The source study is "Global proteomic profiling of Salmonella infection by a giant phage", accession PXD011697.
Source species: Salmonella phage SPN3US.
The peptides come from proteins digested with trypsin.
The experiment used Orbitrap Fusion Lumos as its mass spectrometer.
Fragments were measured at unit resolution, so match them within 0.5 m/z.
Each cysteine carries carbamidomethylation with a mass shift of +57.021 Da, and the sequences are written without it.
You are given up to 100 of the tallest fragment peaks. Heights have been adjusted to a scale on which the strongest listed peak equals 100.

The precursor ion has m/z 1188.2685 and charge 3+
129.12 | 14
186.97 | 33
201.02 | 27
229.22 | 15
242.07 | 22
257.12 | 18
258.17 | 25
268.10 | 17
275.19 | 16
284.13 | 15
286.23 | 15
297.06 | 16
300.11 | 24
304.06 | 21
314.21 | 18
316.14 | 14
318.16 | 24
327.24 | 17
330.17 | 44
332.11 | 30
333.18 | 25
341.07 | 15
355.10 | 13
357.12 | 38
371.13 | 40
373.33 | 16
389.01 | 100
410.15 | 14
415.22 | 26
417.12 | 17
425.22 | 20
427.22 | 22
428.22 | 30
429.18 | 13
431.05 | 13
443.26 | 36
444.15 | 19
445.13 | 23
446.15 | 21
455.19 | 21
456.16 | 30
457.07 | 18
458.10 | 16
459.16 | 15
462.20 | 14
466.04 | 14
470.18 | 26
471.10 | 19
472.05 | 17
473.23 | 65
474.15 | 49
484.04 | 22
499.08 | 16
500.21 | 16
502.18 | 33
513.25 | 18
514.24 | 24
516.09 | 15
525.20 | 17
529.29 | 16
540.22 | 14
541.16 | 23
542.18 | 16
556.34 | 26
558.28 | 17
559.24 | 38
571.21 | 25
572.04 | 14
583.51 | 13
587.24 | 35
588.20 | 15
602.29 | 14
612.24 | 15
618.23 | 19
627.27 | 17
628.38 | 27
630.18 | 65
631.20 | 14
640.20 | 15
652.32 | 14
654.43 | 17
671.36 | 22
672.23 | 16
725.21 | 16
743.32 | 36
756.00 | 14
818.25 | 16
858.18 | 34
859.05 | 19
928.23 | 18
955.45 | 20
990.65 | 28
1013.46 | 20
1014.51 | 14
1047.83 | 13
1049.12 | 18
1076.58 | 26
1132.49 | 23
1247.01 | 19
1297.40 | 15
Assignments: 333.18 is y3, 462.20 is y4, 618.23 is y6, 201.02 is b2, 330.17 is b3, 443.26 is b4, 556.34 is b5, 955.45 is b9, 316.14 is y3-NH3, 671.36 is y7-H2O, 425.22 is b4-H2O, 415.22 is a4
Matches:
  ISELILATNPTVEGEATANYIAELCAEAGVEASR [probable]
Theoretical neutral mass: 3561.7509 Da | Precursor error: +9.2 ppm | Bonds covered: 8 of 33 | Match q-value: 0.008 | Neutral mass: 3561.784 Da | Stretches of unproven order: I1-S2, L6-N9, P10-A28, G29-V30, A32-R34